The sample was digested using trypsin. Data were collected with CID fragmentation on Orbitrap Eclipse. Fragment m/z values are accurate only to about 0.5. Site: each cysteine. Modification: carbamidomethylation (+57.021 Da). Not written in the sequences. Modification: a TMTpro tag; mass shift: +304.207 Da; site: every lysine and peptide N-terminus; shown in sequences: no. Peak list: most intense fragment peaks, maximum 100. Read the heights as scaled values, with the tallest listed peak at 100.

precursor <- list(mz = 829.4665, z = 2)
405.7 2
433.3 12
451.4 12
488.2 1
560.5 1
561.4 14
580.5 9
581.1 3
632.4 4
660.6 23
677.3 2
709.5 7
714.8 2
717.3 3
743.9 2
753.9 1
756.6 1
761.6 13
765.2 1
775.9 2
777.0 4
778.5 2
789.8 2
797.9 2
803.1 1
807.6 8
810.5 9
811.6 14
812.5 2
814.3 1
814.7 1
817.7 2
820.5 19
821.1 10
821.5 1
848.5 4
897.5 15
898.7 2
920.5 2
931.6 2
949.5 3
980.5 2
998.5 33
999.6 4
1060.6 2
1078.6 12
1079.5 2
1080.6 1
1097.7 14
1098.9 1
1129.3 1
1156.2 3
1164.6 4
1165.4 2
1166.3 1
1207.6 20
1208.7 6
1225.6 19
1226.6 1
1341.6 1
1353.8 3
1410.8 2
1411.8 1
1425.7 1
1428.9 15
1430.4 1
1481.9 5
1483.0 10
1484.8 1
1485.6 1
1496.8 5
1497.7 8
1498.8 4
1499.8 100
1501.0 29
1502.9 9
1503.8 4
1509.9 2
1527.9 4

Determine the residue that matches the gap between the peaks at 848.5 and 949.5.
The spacing of 101.0 matches threonine (T), whose residue mass is 101.0.

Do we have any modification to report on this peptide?
The answer is no.

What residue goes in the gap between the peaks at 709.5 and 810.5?
Gap 101.0: threonine (T), residue mass 101.0.

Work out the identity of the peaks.
433.3,b1
451.4,y1
561.4,b2
580.5,y2
632.4,a3
660.6,b3
709.5,y3
761.6,b4
810.5,y4
820.5,parent-H2O++
848.5,b5
897.5,y5
898.7,y5 iso1
949.5,b6
980.5,y6-H2O
998.5,y6
999.6,y6 iso1
1060.6,b7-H2O
1078.6,b7
1079.5,b7 iso1
1097.7,y7
1098.9,y7 iso1
1207.6,b8
1225.6,y8
1226.6,y8 iso1

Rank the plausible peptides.
- QQVTSTEEK 99%

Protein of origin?
Rootletin (Crocc, Q8CJ40), residues 954 to 962.

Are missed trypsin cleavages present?
There are none.

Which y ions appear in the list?
y1, y2, y3, y4, y5, y6, y7 and y8.

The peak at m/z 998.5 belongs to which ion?
The peak at m/z 998.5 comes from y6, that is, the last 6 residues (TSTEEK), charge 1+.